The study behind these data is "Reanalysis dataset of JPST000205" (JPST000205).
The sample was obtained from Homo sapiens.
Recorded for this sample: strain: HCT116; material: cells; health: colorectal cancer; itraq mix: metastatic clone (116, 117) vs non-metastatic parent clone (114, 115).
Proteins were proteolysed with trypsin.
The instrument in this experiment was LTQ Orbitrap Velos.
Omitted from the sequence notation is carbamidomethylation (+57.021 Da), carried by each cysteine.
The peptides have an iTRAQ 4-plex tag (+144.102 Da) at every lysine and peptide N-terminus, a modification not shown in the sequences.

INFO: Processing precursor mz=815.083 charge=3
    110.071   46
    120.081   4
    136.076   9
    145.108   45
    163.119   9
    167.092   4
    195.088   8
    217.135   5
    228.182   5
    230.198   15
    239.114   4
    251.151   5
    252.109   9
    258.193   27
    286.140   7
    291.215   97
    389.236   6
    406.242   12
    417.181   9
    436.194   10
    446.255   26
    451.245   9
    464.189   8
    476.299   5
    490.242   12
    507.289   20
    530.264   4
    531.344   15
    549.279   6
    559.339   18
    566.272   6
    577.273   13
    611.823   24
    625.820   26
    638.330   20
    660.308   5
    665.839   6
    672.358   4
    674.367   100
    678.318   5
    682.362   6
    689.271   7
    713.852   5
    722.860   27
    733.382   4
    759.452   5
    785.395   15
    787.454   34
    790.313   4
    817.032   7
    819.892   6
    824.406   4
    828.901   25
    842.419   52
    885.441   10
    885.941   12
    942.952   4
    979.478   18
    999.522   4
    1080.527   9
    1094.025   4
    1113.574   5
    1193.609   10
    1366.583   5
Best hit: IMGLDLPDGGHLTHGFMTDK
Confidence in the match: very high, 99%
Molecular formula: C102[13C]6H171N27[15N]2O31S2 | Monoisotopic mass: 2442.2279 Da | Explained intensity: 86% | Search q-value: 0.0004 | From protein: Serine hydroxymethyltransferase, cytosolic (SHMT1, P34896)
What each peak is: b(5) at 674.367; y(1) at 291.215; y(6) at 842.419; imm. H at 110.071; intact tag at 145.108; b(6) at 787.454; b(1) at 258.193; y(12)++ at 722.860; b(3) at 446.255; b(11)++ at 625.820; y(14)++ at 828.901; y(4) at 638.330; y(3) at 507.289; y(7) at 979.478; b(4) at 559.339; y(5) at 785.395; a(4) at 531.344; a(1) at 230.198; int(PDGGHL) at 577.273; y(15)++ isotope at 885.941; y(7)++ at 490.242; y(2) at 406.242; y(15)++ at 885.441; y(9) at 1193.609; int(MGLD) at 417.181; y(8) at 1080.527; int(GGH) at 252.109; int(PDGGH) at 464.189; int(GH) at 195.088; int(GLD) at 286.140; b(2) at 389.236; y(10)++ at 665.839; b(12)++ at 682.362; y(14)-H2O++ at 819.892; b(10) at 1113.574; int(HL) at 251.151; y(12)-H2O++ at 713.852; a(6) at 759.452; int(TH) at 239.114; imm. F at 120.081; y(16)++ at 942.952; int(GH-CO) at 167.092; b(8) at 999.522; y(6)-H2O at 824.406